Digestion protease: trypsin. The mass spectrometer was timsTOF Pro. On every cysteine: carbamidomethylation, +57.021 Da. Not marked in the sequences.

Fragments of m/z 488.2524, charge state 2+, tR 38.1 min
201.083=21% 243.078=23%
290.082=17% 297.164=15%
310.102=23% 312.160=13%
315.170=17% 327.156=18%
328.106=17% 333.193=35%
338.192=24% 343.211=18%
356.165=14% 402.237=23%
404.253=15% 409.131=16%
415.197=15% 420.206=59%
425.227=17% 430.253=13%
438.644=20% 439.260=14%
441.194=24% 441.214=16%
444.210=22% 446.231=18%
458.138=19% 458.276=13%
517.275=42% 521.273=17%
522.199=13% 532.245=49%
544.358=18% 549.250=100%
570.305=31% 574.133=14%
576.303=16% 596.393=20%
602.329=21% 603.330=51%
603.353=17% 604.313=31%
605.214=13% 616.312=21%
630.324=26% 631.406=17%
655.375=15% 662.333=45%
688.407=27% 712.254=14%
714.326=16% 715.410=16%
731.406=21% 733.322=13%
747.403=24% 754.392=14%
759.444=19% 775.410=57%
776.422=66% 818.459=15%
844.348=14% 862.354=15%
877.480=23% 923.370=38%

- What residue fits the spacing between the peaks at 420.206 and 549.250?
  A difference of 129.044 is observed; it matches glutamate (E), residue mass 129.043.

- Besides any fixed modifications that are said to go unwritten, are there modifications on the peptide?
  No modification to report.

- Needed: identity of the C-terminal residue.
  It is lysine (K).

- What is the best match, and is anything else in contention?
  AEILESEGK - 99%

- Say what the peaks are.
  420.206 y4
549.250 y5
662.333 y6
775.410 y7
315.170 y3-18